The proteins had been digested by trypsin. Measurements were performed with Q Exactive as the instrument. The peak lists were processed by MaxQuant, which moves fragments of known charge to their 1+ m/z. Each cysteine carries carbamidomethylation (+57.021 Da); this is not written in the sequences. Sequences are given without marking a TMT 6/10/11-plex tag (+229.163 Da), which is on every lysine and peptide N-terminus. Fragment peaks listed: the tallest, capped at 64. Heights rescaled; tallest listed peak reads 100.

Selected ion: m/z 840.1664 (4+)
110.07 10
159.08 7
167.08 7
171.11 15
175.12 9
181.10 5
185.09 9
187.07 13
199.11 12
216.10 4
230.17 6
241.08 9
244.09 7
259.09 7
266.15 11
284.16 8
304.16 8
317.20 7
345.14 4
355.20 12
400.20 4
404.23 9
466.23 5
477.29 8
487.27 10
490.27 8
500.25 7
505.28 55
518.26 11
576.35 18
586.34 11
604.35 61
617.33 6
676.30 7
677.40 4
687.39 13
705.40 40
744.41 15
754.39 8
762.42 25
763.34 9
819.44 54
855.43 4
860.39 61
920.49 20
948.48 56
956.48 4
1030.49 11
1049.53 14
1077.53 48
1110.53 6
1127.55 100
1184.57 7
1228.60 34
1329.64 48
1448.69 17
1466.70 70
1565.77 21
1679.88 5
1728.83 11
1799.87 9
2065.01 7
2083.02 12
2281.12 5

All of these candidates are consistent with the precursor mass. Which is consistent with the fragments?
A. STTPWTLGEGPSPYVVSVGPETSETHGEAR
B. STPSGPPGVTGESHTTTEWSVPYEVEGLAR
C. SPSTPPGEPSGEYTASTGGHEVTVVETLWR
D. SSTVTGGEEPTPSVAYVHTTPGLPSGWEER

Best fit: D
Matched b and y fragment ions: 2 for A, 2 for B, 3 for C and 24 for D.

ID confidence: 0.99
Annotated peaks:
- y1, 175.12
- y2, 304.16
- y5, 676.30
- y6, 763.34
- y7, 860.39
- y9, 1030.49
- y10, 1127.55
- y11, 1228.60
- y12, 1329.64
- y13, 1466.70
- y14, 1565.77
- y15, 1728.83
- y16, 1799.87
- y19, 2083.02
- y21, 2281.12
- b1, 317.20
- b2, 404.23
- b3, 505.28
- b4, 604.35
- b5, 705.40
- b6, 762.42
- b7, 819.44
- b8, 948.48
- b9, 1077.53
- y13-H2O, 1448.69
- y19-H2O, 2065.01
- b3-H2O, 487.27
- b4-H2O, 586.34
- b5-H2O, 687.39
- b6-H2O, 744.41
- a3, 477.29
- a4, 576.35
- a5, 677.40
- a8, 920.49
- a9, 1049.53
- internal TG, 159.08
- internal PS-H2O, 167.08
- internal VA, 171.11
- internal PT-H2O, 181.10
- internal PS, 185.09
- internal GE, 187.07
- internal PT, 199.11
- internal TGG, 216.10
- internal EE-H2O, 241.08
- internal GGE, 244.09
- internal EE, 259.09
- internal PSV-H2O, 266.15
- internal PSV, 284.16
- internal TGGE, 345.14
- internal PSVA, 355.20
- internal YVH, 400.20
- internal PSVAY, 518.26
- internal PSVAYV, 617.33
- imm. H, 110.07
- cleaved tag, 230.17